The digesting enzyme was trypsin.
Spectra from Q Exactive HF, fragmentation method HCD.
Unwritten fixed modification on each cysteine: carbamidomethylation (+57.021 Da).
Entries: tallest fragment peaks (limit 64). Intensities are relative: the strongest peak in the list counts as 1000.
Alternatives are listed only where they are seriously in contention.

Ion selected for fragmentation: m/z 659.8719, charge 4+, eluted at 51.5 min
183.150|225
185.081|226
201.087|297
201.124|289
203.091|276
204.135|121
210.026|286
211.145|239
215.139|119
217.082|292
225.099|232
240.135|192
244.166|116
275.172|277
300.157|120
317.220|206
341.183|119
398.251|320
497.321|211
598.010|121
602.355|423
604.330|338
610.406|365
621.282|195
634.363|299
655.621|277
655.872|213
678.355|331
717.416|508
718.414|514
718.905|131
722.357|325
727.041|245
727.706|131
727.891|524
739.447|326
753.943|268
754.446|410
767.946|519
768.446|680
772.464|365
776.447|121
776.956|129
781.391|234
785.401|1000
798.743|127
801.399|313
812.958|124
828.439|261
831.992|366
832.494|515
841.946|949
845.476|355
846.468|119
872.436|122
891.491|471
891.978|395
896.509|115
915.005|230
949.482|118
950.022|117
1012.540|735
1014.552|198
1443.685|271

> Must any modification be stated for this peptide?
Modifications to report: none.

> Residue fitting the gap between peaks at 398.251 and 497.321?
Gap of 99.070 observed, consistent with residue mass 99.068 for valine (V).

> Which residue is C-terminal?
Lysine, written K.

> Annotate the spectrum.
{"275.172": "y3", "604.330": "y6", "717.416": "y7", "845.476": "y8", "398.251": "b4", "497.321": "b5", "610.406": "b6", "739.447": "b7", "1012.540": "b10", "634.363": "b12(2+)", "718.414": "b14(2+)", "767.946": "b15(2+)", "831.992": "b16(2+)", "896.509": "b17(2+)", "598.010": "b17(3+)", "201.124": "y2-17", "828.439": "y8-17", "754.446": "y14-18(2+)", "655.621": "parent-17(4+)", "655.872": "parent-17(4+) M+1", "768.446": "b15(2+) M+1", "832.494": "b16(2+) M+1"}

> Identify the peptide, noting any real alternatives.
1) RLGAVIEASDVRPAVKEQIESLGAK (prob. 99%)